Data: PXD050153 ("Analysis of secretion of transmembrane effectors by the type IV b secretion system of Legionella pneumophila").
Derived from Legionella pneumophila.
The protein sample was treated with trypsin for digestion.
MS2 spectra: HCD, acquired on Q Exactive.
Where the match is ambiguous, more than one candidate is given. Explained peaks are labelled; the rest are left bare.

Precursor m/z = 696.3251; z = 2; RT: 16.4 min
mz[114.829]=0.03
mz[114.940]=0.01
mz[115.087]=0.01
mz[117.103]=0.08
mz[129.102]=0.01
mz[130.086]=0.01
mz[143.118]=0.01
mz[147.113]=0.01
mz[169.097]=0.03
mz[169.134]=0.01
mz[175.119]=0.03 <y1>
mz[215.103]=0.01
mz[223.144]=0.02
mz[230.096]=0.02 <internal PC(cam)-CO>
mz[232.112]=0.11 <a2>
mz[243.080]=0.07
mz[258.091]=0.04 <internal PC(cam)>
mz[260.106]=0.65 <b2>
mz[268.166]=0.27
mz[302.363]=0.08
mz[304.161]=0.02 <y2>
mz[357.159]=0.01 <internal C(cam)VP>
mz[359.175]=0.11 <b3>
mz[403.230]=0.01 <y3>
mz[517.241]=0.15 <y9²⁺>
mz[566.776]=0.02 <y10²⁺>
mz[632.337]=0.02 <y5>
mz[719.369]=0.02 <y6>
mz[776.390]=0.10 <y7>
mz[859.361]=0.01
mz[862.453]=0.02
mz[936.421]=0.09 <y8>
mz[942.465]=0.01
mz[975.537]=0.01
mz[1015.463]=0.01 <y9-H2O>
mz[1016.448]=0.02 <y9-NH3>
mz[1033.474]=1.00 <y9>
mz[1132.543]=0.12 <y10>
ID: VC(cam)VPC(cam)GSTQVER (confidence 99%)
Molecular formula: C55H94N18O20S2
Monoisotopic mass: 1390.6333 Da
Precursor mass error: +1.7 ppm
From protein: Cell shape-determining protein MreB (mreB_1, A0A0C9N220)
Location: 110-121
Observed mass: 1390.636 Da
Order not shown by the fragments: V1-C2, T8-Q9